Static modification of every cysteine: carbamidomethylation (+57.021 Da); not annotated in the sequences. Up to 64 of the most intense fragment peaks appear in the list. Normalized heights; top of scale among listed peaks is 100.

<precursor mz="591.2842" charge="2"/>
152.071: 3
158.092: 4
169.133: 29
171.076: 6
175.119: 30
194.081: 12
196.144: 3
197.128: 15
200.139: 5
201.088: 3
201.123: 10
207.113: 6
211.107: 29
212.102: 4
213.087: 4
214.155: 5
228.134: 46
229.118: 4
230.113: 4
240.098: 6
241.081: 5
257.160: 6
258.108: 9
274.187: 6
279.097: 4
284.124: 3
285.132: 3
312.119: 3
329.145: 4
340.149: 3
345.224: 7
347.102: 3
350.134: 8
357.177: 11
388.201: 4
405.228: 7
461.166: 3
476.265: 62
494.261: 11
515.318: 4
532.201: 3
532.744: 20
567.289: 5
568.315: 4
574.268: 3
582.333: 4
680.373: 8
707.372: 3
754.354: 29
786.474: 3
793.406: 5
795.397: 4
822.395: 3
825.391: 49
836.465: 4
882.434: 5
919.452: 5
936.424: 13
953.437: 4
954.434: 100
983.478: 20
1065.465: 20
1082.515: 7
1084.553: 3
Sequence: VQEAYDAMVR, confident, 99%
PTMs: none; Molecular formula: C50H80N14O17S; Calculated mass: 1180.5547 Da; Precursor mass error: -0.7 ppm; Intensity explained: 67%; Cleavages seen: 7 of 9; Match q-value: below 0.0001; Neutral mass: 1180.554 Da
Fragment annotation: 158.092 [y1-NH3], 175.119 [y1], 200.139 [a2], 201.088 [internal EA], 211.107 [b2-NH3], 228.134 [b2], 230.113 [internal QE-CO], 240.098 [internal QE-H2O], 257.160 [y2-NH3], 258.108 [internal QE], 274.187 [y2], 279.097 [internal YD], 329.145 [internal QEA], 340.149 [b3-NH3], 350.134 [internal AYD], 357.177 [b3], 388.201 [y3-NH3], 405.228 [y3], 476.265 [y4], 532.744 [y9-H2O(2+)], 574.268 [y5-NH3], 754.354 [y6], 825.391 [y7], 936.424 [y8-H2O], 954.434 [y8], 1065.465 [y9-NH3]

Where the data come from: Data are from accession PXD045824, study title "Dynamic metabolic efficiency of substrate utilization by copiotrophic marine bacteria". Species listed for the study: Alteromonas macleodii and Ruegeria pomeroyi DSS-3. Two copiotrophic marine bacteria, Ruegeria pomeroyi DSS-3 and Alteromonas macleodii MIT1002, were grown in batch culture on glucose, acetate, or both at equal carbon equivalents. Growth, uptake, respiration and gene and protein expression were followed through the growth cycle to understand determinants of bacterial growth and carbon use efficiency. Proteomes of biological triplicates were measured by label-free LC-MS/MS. Experimental condition: strain: DSS-3; material: cells; medium: glucose + acetate. The digesting enzyme was trypsin. The spectra were recorded on Orbitrap Fusion.